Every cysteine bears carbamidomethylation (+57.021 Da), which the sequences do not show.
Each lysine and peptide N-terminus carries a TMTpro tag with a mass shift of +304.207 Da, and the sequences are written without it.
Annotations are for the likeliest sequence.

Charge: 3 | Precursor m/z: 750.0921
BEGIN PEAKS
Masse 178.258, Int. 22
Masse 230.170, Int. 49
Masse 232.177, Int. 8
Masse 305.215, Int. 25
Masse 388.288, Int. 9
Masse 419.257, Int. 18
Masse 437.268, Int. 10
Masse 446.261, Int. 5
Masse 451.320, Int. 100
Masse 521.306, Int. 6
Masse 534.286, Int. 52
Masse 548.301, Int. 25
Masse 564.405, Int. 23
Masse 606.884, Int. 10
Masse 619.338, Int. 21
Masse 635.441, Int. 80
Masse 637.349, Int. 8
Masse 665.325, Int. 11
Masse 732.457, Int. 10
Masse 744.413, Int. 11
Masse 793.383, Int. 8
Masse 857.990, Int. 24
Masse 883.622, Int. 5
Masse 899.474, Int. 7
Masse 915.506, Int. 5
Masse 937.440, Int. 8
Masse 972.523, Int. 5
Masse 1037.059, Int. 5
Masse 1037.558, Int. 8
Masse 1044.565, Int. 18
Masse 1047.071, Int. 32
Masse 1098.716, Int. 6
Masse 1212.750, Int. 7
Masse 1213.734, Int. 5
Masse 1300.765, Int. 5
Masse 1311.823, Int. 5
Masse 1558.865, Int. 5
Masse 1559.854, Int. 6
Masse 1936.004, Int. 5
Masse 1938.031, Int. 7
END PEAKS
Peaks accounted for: 451.320 (y1 +K); 883.622 (y2 +K); 1098.716 (y4 +NT); 1212.750 (y5 +N); 606.884 (y5^2); 1311.823 (y6 +V); 857.990 (y10^2); 915.506 (y11^2 +N[Deamidated]); 419.257 (b1 +N); 534.286 (b2 +N[Deamidated]); 665.325 (b3 +M); 793.383 (b4 +Q); 937.440 (b6 +SG); 899.474 (b11^2); 744.413 (p-NH3^3); 305.215 (cleaved tag)
Matches:
1. NN[Deamidated]MQSGVNNTKK [0.99]
Modifications: deamidation on N2
Chemical formula: C76[13C]21H165N21[15N]6O30S
Theoretical neutral mass: 2247.2463 Da
Backbone bonds with an ion: 9 of 11
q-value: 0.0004
Taxon: Mus musculus
Neutral mass: 2247.254 Da
Order taken from the database: S5-G6, N9-T10

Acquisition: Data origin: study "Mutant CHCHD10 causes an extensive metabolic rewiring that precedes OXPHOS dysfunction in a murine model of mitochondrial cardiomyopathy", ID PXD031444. Species: Mus musculus. Sample conditions: material: heart. The protein sample was treated with trypsin for digestion. Instrument used: Orbitrap Fusion Lumos. Fragmentation used: HCD.